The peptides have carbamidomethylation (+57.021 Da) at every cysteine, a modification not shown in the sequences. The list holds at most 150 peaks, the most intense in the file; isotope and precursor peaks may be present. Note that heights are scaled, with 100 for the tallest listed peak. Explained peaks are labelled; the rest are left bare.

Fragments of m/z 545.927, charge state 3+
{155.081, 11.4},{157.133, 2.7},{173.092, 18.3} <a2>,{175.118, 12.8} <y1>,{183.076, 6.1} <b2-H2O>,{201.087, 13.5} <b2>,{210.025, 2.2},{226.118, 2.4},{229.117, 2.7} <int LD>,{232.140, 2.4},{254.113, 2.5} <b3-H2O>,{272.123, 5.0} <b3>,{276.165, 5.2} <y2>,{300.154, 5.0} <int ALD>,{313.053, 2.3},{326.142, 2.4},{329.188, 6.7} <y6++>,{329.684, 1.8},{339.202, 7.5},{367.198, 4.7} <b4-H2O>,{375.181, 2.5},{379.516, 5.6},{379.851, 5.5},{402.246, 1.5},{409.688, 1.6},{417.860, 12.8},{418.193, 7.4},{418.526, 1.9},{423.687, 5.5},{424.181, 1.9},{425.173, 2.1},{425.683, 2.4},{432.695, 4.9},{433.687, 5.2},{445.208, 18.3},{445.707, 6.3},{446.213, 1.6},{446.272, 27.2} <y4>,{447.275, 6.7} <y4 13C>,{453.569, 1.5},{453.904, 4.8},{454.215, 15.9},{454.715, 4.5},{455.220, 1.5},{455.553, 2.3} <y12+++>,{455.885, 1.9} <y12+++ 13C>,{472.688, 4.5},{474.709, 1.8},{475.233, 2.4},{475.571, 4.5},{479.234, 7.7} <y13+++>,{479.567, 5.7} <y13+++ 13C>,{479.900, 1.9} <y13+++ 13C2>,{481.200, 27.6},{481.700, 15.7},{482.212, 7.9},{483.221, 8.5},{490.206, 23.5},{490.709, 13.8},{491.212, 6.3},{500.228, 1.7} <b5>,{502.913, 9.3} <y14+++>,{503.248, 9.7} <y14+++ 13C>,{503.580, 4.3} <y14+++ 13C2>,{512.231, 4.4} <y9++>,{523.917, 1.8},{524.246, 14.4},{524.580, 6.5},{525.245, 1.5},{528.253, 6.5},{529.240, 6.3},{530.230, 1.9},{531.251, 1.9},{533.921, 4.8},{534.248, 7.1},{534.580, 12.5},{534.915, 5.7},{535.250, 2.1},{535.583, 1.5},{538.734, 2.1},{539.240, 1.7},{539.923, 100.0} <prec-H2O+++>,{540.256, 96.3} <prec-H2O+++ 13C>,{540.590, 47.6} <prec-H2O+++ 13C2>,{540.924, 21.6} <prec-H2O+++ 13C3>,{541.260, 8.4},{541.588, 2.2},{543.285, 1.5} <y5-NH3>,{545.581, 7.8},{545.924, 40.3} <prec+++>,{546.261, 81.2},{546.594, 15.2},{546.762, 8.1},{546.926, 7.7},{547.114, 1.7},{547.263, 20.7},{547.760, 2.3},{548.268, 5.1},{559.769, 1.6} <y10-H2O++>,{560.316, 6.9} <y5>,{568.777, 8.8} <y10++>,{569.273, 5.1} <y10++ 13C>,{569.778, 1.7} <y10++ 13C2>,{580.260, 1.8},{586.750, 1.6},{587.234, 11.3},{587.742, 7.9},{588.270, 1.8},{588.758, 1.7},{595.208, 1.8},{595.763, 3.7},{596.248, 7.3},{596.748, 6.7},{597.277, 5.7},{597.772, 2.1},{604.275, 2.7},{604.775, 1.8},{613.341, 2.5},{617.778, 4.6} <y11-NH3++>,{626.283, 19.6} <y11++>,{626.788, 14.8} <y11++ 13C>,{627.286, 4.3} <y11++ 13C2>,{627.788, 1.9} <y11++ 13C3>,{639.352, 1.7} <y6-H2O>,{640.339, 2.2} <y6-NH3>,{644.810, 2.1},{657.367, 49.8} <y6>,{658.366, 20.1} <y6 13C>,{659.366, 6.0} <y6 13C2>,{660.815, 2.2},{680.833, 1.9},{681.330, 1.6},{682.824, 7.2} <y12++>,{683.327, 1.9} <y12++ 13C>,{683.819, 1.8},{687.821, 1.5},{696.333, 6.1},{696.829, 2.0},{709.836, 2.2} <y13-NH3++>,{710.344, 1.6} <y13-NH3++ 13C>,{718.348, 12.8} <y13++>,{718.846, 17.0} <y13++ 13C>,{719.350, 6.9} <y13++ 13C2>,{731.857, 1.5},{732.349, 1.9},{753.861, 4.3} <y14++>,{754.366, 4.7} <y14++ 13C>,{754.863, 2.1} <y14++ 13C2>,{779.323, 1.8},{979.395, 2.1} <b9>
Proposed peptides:
1. EAALDIVNDPNGITR and a calcium ion in place of two protons (+37.947 Da), position not fixed by the fragments (confidence 90%)
Precursor neutral mass: 1634.759 Da

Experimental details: Source organism: Synechocystis sp. PCC 6803 substr. GT-S. Sample details: treatment: BS3 chemical cross-linking. Peptides were generated by digestion with trypsin. MS instrument: Q Exactive HF.